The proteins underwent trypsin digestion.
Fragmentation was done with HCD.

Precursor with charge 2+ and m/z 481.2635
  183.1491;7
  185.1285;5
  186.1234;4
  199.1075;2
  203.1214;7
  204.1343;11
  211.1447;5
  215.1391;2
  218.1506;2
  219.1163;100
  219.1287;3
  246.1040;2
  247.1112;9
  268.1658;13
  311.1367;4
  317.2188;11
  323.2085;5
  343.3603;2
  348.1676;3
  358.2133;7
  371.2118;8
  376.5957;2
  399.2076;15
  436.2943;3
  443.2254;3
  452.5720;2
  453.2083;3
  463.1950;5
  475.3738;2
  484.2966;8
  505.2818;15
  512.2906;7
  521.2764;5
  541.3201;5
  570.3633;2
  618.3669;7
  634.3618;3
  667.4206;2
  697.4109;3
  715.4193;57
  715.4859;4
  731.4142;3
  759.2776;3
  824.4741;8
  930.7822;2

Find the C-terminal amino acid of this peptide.
Lysine, i.e. K.

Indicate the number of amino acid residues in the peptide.
The peptide is 9 residues long.

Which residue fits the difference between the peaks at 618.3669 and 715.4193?
Measured gap 97.0524 versus residue mass 97.0528: a match to proline (P).

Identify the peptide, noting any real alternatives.
M(ox)VPLGMLGK
Assignment confidence: 0.99
Close rivals: none close

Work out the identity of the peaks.
183.1491 internal-PL-CO | 186.1234 y2-H2O | 204.1343 y2 | 211.1447 internal-PL | 219.1163 a2 | 247.1112 b2 | 268.1658 internal-PLG | 317.2188 y3 | 358.2133 y7^2 | 399.2076 internal-PLGM | 505.2818 y5 | 512.2906 internal-PLGML | 618.3669 y6 | 715.4193 y7

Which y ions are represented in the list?
y2, y3, y5, y6 and y7.

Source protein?
Ferrous iron transporter FeoA-like domain-containing protein (CT1744, Q8KBP1), residues 1 to 9.

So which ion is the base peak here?
m/z 219.1163 represents a2, namely the first 2 residues (MV), charge 1+, minus CO.

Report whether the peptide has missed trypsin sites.
Count: 0.